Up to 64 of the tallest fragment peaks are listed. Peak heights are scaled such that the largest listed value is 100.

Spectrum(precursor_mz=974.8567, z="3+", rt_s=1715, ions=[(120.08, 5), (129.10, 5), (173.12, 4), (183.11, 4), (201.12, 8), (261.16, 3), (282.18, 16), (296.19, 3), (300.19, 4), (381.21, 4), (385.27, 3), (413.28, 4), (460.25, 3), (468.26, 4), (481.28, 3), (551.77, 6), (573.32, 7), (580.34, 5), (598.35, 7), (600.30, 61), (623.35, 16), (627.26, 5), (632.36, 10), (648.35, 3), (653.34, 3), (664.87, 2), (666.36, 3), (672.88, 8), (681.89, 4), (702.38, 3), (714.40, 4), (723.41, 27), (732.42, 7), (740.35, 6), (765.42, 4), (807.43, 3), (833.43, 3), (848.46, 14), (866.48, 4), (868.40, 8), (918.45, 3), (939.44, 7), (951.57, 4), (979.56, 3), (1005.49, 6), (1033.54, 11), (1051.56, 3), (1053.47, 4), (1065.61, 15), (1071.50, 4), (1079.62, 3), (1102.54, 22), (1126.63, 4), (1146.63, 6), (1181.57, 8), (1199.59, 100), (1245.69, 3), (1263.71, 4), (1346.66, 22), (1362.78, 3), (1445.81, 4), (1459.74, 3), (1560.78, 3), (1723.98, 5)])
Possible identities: {"VTVLGQPK(cam)ANPTVTLFPPSSEELQANK": "medium, 70%"}
Precursor neutral mass: 2921.548 Da
Assigned peaks:
1199.59: y11
600.30: y11++
723.41: b14-H2O++
1346.66: y12
1102.54: y10
623.35: b12-H2O++
282.18: b3-H2O
1065.61: b10
632.36: b12++
672.88: b13-H2O++
1181.57: y11-H2O
201.12: b2
732.42: b14++
598.35: b6
551.77: y10++
1005.49: y9
627.26: internal PPSSEE
580.34: b6-H2O
1723.98: b16
120.08: immonium F
300.19: b3
413.28: b4
951.57: b9
183.11: b2-H2O
1445.81: b14-H2O
1263.71: b12
681.89: b13++
468.26: internal GQPK(cam)
918.45: y8
1560.78: y14
1362.78: b13
666.36: internal PK(cam)ANPT
1245.69: b12-H2O
460.25: y4
1459.74: y13
261.16: y2
702.38: y6

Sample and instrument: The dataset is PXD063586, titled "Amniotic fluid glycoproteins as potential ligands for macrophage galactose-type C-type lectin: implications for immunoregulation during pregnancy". The sample derives from Homo sapiens. Experimental condition: material: amniotic fluid. Enzyme: trypsin. Acquired on Orbitrap Exploris 480.